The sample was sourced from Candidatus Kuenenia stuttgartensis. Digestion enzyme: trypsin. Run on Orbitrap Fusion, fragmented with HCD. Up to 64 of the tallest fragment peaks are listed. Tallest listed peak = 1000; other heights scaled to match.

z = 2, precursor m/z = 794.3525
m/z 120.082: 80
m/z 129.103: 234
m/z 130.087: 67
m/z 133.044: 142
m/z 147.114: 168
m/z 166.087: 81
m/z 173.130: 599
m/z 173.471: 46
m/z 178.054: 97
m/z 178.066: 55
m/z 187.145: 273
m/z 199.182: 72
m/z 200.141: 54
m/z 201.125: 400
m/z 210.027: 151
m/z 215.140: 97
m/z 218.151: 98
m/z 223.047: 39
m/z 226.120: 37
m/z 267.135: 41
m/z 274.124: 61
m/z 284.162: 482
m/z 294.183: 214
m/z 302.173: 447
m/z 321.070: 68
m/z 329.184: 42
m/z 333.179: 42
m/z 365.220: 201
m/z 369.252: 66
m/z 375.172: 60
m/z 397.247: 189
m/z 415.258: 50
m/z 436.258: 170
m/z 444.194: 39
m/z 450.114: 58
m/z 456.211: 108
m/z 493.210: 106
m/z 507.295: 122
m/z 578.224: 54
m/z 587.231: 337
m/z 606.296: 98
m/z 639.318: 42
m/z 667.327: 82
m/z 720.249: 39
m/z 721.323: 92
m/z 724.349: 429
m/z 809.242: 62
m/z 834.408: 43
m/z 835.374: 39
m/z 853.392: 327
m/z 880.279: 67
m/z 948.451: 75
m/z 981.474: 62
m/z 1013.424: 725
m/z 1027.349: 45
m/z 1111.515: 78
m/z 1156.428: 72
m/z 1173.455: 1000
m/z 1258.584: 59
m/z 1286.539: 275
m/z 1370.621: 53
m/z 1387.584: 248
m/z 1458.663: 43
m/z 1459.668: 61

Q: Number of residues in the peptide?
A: 14 residues long.

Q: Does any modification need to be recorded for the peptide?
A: Yes. Reportable: carbamidomethylation on C5, carbamidomethylation on C6 and carbamidomethylation on C9.

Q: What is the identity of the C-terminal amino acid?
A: K = lysine.

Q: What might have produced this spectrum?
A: SITLC(cam)C(cam)EGC(cam)AAAFK
P(correct): 99%

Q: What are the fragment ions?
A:
* 120.082 = immonium F
* 129.103 = y1-H2O
* 130.087 = y1-NH3
* 133.044 = immonium C(cam)
* 147.114 = y1
* 173.130 = a2
* 187.145 = int(IT-CO)
* 201.125 = b2
* 215.140 = int(IT)
* 274.124 = int(LC(cam))
* 284.162 = b3-H2O
* 294.183 = y2
* 302.173 = b3
* 321.070 = int(C(cam)C(cam))
* 365.220 = y3
* 375.172 = int(TLC(cam))
* 397.247 = b4-H2O
* 415.258 = b4
* 436.258 = y4
* 450.114 = int(C(cam)C(cam)E)
* 507.295 = y5
* 578.224 = y10-H2O++
* 587.231 = y10++
* 667.327 = y6
* 724.349 = y7
* 835.374 = y8-H2O
* 853.392 = y8
* 1013.424 = y9
* 1156.428 = y10-NH3
* 1173.455 = y10
* 1286.539 = y11
* 1387.584 = y12